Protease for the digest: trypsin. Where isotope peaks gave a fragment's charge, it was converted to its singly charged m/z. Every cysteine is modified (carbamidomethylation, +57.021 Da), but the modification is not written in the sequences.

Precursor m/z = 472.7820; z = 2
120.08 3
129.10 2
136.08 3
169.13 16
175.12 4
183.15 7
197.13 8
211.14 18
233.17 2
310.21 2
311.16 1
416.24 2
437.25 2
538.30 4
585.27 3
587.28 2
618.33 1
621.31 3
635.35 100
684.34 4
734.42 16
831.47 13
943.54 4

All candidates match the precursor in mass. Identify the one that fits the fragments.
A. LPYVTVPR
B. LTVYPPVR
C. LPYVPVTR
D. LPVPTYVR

D, LPVPTYVR.

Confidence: 0.98
Annotation: 635.35 y5, 211.14 b2, 169.13 internal PV-28, 734.42 y6, 831.47 y7, 197.13 internal PV, 183.15 a2, 175.12 y1, 538.30 y4, 136.08 immonium Y, 310.21 b3, 437.25 y3, 416.24 y7^2, 618.33 y5-17